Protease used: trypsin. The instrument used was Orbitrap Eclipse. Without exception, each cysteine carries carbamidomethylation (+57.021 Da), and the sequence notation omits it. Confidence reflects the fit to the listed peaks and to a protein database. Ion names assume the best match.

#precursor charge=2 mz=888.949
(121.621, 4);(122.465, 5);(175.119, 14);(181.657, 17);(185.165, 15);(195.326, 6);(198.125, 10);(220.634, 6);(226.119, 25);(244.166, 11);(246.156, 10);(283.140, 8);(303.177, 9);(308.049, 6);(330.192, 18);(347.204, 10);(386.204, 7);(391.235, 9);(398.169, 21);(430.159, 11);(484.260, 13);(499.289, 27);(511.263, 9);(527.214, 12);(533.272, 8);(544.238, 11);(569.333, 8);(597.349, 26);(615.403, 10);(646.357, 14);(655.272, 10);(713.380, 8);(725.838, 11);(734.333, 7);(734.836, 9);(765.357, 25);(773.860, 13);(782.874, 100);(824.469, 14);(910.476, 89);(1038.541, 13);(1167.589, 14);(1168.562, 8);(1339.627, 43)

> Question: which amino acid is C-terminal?
That is arginine (R).

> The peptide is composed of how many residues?
It contains 16 residues.

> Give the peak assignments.
175.12 = y1 +R, 246.16 = y2 +A, 347.20 = y3 +T, 484.26 = y4 +H, 597.35 = y5 +L, 910.48 = y8 +PTD, 1038.54 = y9 +Q, 1167.59 = y10 +E, 1339.63 = y12 +GD, 782.87 = y14 2+ +PQ, 511.26 = y9-NH3 2+, 725.84 = y13-NH3 2+, 773.86 = y14-H2O 2+, 185.17 = a2, 198.13 = int. PQ-CO, 226.12 = int. PQ, 283.14 = int. PQG, 398.17 = int. PQGD, 430.16 = int. QGDE, 527.21 = int. PQGDE, 655.27 = int. PQGDEQ

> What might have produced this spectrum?
VLPQGDEQPTDLHTAR
Estimated probability: 99%

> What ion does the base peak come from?
m/z 782.874: y14 2+, the last 14 residues (PQGDEQPTDLHTAR), charge 2+.

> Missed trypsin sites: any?
None were missed.